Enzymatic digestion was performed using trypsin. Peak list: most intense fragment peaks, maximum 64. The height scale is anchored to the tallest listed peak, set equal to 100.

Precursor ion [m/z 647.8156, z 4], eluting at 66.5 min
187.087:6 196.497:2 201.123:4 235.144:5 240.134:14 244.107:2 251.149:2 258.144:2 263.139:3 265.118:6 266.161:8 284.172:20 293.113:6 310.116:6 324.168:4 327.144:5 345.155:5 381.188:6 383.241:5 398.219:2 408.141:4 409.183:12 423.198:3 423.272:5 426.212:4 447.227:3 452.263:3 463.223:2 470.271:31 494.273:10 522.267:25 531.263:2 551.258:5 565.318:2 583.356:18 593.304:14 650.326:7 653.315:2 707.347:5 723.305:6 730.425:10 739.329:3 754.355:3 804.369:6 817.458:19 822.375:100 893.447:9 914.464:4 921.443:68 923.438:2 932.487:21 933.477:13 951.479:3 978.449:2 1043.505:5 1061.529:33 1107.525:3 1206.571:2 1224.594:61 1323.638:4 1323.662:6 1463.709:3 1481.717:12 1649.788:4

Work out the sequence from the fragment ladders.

In neutral form, the 4+ precursor at m/z 647.8156 has a mass of 2587.233 Da.

From a start of water plus a proton (19.018), the y ions read from the C-terminal end:
y2 284.172: +265.154 = a gap (could be H + K, in either order)
y3 383.241: +99.069 = V
y4 470.271: +87.030 = S
y5 583.356: +113.085 = L/I
y6 730.425: +147.069 = F
y7 817.458: +87.033 = S
y8 932.487: +115.029 = possibly D
y9 1061.529: +129.042 = E
y10 1224.594: +163.065 = Y
y11 1323.662: +99.068 = V
y13 1481.717: +158.055 = a gap (could be A + S, or G + T, in either order)
From: last y ion; to: whole peptide (MH+); difference: 1106.52 = an unread stretch

From a start of one proton (1.007), the b ions read from the N-terminal end:
b 409.183: +408.176 = an unread stretch
b 522.267: +113.084 = L/I
b 593.304: +71.037 = A
b 650.326: +57.022 = G
b 707.347: +57.021 = G
b 822.375: +115.028 = D
b 921.443: +99.068 = V
b 1107.525: +186.082 = W

These singly charged ions give only part of the sequence: {408.176}LAGGDVW{158.055}VYE{115.029}SFLSV{265.154}. Read L as L or I.

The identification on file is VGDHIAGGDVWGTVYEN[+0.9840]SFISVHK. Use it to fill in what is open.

408.176 = VGDH (calculated 408.176)
158.055 = GT (calculated 158.069)
115.029 = N[+0.9840] (calculated 115.027)
265.154 = HK (calculated 265.154)
Calculated mass 2587.234 Da; observed 2587.233 Da.

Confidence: 0.99
Explained peaks:
int(TV): 201.123
int(VY-CO): 235.144
int(GTV-H2O): 240.134
int(WG): 244.107
int(HI): 251.149
int(GTV): 258.144
int(VY): 263.139
int(YE-CO): 265.118
y(2)-H2O: 266.161
y(2): 284.172
int(YE): 293.113
int(GDH): 310.116
int(SVH): 324.168
int(WGT-H2O): 327.144
int(WGT): 345.155
a(4): 381.188
y(3): 383.241
int(YEN[+0.9840]): 408.141
b(4): 409.183
int(GDHI): 423.198
y(4)-H2O: 452.263
y(4): 470.271
a(5): 494.273
b(5): 522.267
y(9)++: 531.263
y(5): 583.356
b(6): 593.304
b(7): 650.326
b(8): 707.347
y(6): 730.425
b(9)-H2O: 804.369
y(7): 817.458
b(9): 822.375
a(10): 893.447
b(10): 921.443
y(8): 932.487
y(9): 1061.529
b(11): 1107.525
y(10)-H2O: 1206.571
y(10): 1224.594
y(11): 1323.662
y(13)-H2O: 1463.709
y(13): 1481.717
y(14)-H2O: 1649.788